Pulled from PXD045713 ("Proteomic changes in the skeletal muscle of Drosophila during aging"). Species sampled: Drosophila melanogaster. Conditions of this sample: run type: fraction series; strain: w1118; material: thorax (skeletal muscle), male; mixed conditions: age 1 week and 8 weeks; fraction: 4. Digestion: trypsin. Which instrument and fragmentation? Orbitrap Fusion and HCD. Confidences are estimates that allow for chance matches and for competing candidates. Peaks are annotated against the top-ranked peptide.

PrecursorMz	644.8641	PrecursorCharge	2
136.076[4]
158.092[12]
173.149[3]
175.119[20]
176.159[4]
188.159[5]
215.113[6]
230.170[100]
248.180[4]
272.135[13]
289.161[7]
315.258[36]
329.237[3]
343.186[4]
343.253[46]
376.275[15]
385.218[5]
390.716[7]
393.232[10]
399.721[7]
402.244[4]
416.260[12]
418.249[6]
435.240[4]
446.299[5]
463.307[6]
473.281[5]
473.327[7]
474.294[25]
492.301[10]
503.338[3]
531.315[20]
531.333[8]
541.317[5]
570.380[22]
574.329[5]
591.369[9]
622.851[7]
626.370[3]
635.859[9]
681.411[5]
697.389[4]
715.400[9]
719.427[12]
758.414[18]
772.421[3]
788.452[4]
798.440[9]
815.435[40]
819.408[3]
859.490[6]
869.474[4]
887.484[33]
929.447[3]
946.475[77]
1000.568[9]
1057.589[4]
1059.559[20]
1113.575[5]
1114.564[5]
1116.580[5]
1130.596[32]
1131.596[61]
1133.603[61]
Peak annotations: {"y1 +R": 175.119, "y3 +GG": 289.161, "y4 +I": 402.244, "y5 +A": 473.281, "y6 +T": 574.329, "y8 +PS": 758.414, "y9 +G": 815.435, "y10 +M": 946.475, "b1 +[+229.1629]-I": 343.253, "b2 +M": 474.294, "b3 +G": 531.315, "b5 +PS": 715.400, "b7 +TA": 887.484, "b8 +I": 1000.568, "b9 +G": 1057.589, "y1-NH3": 158.092, "y2-NH3": 215.113, "y3-NH3": 272.135, "y4-NH3": 385.218, "y10-NH3": 929.447, "b5-H2O": 697.389, "b6-H2O": 798.440, "b7-H2O": 869.474, "a1": 315.258, "a2": 446.299, "a7": 859.490, "precursor-H2O^2": 635.859, "intact tag": 230.170}
Potential peptides:
  [+229.1629]-IMGPSTAIGGR, 0.99
Formula: C52[13C]4H98N15[15N]O16S | Precursor error: -2.8 ppm | Bonds covered: 9 of 10 | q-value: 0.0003 | Measured neutral mass: 1287.714 Da